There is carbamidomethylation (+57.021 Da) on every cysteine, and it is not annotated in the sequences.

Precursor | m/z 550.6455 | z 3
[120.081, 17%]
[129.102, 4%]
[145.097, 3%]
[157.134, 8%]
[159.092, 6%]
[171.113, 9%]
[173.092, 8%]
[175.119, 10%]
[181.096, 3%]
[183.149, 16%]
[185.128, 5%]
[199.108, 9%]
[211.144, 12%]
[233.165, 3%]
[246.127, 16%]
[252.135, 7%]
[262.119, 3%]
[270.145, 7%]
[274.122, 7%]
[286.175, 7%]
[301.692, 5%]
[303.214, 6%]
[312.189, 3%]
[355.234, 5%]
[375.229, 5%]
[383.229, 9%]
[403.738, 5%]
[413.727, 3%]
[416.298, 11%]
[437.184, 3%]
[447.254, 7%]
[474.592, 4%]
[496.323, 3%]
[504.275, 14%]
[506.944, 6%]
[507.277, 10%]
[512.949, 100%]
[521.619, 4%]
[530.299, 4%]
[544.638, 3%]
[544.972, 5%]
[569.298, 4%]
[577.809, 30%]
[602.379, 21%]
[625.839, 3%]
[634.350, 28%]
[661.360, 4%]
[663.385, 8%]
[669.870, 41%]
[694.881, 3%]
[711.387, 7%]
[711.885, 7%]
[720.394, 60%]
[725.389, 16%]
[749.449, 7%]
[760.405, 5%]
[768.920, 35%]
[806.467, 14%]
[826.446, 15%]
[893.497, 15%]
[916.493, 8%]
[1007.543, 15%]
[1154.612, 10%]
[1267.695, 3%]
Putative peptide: LPTALFNSGFWLKR, 99%
Elemental formula: C80H120N20O18
Calculated monoisotopic mass: 1648.9089 Da
Bonds covered: 13 of 13
Neutral mass: 1648.915 Da
Peak identities: 120.08: imm. F | 145.10: internal TA-CO | 157.13: internal AL-CO | 159.09: imm. W | 171.11: internal PT-CO | 173.09: internal TA | 175.12: y1 | 181.10: internal PT-H2O | 183.15: a2 | 185.13: internal AL | 199.11: internal PT | 211.14: b2 | 252.14: internal PTA-H2O | 262.12: internal FN | 270.15: internal PTA | 286.18: internal TAL | 301.69: y4++ | 303.21: y2 | 312.19: b3 | 355.23: a4 | 375.23: y5++ | 383.23: b4 | 403.74: y6++ | 416.30: y3 | 447.25: y7++ | 504.28: y8++ | 512.95: y13+++ | 530.30: internal PTALF | 544.64: parent-H2O+++ | 544.97: parent-NH3+++ | 569.30: y9-NH3++ | 577.81: y9++ | 602.38: y4 | 625.84: y10-NH3++ | 634.35: y10++ | 661.36: y11-NH3++ | 669.87: y11++ | 711.39: y12-H2O++ | 711.89: y12-NH3++ | 720.39: y12++ | 749.45: y5 | 760.41: y13-NH3++ | 768.92: y13++ | 806.47: y6 | 826.45: b8-H2O | 893.50: y7 | 1007.54: y8 | 1154.61: y9 | 1267.70: y10

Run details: Synthetic tryptic peptides representing human proteins were made in pools of about 1,000 peptides and measured by LC-MS/MS. Runs differ by peptide pool and by fragmentation method (HCD, CID, ETD, EThCD), to build a spectral library for deep-learning spectrum prediction. Experimental condition: run type: standard; material: synthetic tryptic peptide pool. MS2 spectra: HCD, acquired on Orbitrap Fusion ETD. Source: synthetic peptides.